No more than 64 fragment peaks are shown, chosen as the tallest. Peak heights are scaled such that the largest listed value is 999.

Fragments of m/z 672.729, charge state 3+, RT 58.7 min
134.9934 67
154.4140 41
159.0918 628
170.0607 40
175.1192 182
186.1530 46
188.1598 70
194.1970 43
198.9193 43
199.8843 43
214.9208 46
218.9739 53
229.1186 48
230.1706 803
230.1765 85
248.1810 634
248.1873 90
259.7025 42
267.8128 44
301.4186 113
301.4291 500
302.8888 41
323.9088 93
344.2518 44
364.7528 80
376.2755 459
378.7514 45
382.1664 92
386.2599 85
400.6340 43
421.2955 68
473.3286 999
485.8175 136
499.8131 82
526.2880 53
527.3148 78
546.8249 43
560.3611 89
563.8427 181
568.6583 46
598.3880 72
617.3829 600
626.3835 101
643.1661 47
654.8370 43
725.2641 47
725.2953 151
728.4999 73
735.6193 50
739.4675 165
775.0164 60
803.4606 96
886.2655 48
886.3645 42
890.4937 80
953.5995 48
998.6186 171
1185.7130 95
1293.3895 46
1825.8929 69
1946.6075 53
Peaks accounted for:
ion	m/z
y1+	376.28
y2+	473.33
y3+	560.36
y4+	617.38
y5+	803.46
y6+	890.49
b5++	378.75
b7+	998.62
b7++	499.81
b8++	563.84
b3-NH3+	527.31
b4-NH3+	626.38
b5-NH3+	739.47
imm. W	159.09
cleaved tag	230.17
Candidate: [+229.1629]-GRTVIIEQSWGSPK[+229.1629]
Chance of being right: 99%
Formula: C85[13C]8H152N22[15N]2O25
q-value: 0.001
Protein match: 60 kDa heat shock protein, mitochondrial (Hspd1, P63038)
Species: Mus musculus
Measured neutral mass: 2015.165 Da

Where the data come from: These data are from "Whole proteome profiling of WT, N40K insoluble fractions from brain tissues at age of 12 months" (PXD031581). This sample is of Mus musculus origin. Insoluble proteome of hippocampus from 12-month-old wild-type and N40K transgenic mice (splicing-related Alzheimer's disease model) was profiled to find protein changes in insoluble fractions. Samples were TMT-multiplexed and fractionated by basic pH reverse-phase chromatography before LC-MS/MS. Digestion: trypsin. Tandem mass spectra were obtained on Q Exactive HF by means of HCD fragmentation.